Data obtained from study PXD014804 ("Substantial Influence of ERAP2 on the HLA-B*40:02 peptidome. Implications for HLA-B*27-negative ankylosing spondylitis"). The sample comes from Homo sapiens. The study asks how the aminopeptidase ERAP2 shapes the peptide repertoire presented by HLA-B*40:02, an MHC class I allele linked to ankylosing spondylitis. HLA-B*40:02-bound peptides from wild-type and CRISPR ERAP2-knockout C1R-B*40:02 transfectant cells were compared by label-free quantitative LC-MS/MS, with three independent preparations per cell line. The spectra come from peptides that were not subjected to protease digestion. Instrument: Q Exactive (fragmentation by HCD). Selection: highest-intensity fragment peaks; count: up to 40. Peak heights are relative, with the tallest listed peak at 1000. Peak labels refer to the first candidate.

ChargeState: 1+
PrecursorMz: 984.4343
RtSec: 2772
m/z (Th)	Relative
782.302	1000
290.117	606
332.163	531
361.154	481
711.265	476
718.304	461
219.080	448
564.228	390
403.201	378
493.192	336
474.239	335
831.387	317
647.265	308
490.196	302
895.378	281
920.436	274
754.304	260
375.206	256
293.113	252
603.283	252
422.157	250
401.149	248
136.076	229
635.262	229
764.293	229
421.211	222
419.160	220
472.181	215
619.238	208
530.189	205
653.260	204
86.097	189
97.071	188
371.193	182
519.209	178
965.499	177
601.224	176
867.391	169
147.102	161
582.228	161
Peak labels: 421.211: y4; 293.113: b2; 422.157: b3; 493.192: b4; 564.228: b5; 711.265: b6; 782.302: b7; 895.378: b8; 403.201: y4-H2O; 647.265: b6-CH4SO; 718.304: b7-CH4SO; 764.293: b7-H2O; 831.387: b8-CH4SO; 754.304: a7; 867.391: a8; 920.436: precursor-CH4SO; 290.117: AAM[Oxidation] internal; 332.163: M[Oxidation]AI internal; 361.154: AAM[Oxidation]A internal; 419.160: EAAM[Oxidation] internal; 86.097: L/I immonium; 136.076: Y immonium
ID: YEEAAM[Oxidation]AIA
Estimated confidence: very strong, 99%
Mods: oxidation on M6
Chemical formula: C42H65N9O16S
Calculated mass: 983.4270 Da
Precursor error: +0.0 ppm
Explained intensity: 66%
Cleavages seen: 7 of 8
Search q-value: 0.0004
Precursor neutral mass: 983.427 Da